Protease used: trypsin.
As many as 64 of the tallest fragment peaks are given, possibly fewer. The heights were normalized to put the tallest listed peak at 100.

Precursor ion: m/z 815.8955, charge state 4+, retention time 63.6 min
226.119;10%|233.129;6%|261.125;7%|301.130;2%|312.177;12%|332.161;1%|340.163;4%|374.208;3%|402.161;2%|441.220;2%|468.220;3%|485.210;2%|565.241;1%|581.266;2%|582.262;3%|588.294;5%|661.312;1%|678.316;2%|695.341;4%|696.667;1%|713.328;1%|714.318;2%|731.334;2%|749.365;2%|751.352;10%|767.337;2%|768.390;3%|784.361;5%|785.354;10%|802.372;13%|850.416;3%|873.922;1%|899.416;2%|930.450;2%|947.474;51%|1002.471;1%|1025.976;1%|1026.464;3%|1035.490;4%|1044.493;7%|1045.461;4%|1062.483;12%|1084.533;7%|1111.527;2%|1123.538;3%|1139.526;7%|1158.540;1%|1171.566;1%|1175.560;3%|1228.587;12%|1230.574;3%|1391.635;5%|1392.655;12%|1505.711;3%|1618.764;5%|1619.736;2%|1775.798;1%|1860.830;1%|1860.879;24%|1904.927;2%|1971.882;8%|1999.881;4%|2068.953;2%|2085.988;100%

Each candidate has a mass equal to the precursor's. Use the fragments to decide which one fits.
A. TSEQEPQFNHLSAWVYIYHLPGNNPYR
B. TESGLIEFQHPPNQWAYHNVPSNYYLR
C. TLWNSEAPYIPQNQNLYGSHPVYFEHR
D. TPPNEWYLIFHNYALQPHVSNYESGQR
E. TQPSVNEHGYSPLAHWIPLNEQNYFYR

Answer: C
For the b and y ions, the match counts are 1 for A, 0 for B, 19 for C, 3 for D and 1 for E.

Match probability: 0.99
Peak identities: internal PQ at 226.119, internal PY-CO at 233.129, internal PY at 261.125, internal WN at 301.130, y2 at 312.177, internal APY at 332.161, internal PQN at 340.163, internal PYI at 374.208, internal NSEA at 402.161, y3 at 441.220, internal PQNQ at 468.220, internal QNQN at 485.210, internal PQNQN at 582.262, y4 at 588.294, b6-H2O at 713.328, b6 at 731.334, y5 at 751.352, b7-H2O at 784.361, b7-NH3 at 785.354, b7 at 802.372, y6 at 850.416, y14++ at 873.922, b8 at 899.416, y7-NH3 at 930.450, y7 at 947.474, b9-NH3 at 1045.461, b9 at 1062.483, y8 at 1084.533, b10-NH3 at 1158.540, y9 at 1171.566, b10 at 1175.560, y10 at 1228.587, y11 at 1391.635, y13 at 1618.764, y15 at 1860.879, y17-NH3 at 2068.953, y17 at 2085.988